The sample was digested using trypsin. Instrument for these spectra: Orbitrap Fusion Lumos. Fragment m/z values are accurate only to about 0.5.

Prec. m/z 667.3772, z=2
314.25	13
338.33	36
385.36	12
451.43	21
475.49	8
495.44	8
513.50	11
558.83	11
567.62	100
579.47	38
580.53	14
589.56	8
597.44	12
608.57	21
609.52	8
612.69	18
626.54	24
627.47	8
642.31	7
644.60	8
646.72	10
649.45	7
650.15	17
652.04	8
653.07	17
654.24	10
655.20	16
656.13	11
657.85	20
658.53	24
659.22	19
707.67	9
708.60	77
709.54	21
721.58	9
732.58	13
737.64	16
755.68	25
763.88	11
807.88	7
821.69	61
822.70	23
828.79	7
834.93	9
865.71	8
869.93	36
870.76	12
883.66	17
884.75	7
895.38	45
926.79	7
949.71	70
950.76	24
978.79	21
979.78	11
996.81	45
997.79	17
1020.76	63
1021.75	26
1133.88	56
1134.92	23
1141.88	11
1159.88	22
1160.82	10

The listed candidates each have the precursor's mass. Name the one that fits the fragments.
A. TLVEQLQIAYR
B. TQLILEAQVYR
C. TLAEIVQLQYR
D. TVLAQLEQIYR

D
How many b and y ions does each candidate match? 7 for A, 3 for B, 7 for C and 18 for D.

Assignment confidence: secure, 99%
Fragment annotation: y(2) 338.33, b(4) 385.36, y(3) 451.43, y(7)²⁺ 475.49, b(5)-H2O 495.44, b(5) 513.50, y(9)²⁺ 567.62, y(4) 579.47, y(4) M+1 580.53, b(6)-H2O 608.57, b(6) 626.54, b(6) M+1 627.47, precursor-H2O²⁺ 658.53, y(5) 708.60, y(5) M+1 709.54, b(7)-H2O 737.64, b(7) 755.68, y(6) 821.69, y(6) M+1 822.70, b(8)-H2O 865.71, b(8) 883.66, b(8) M+1 884.75, y(7) 949.71, y(7) M+1 950.76, b(9)-H2O 978.79, b(9) 996.81, b(9) M+1 997.79, y(8) 1020.76, y(8) M+1 1021.75, y(9) 1133.88, y(9) M+1 1134.92, b(10)-H2O 1141.88, b(10) 1159.88, b(10) M+1 1160.82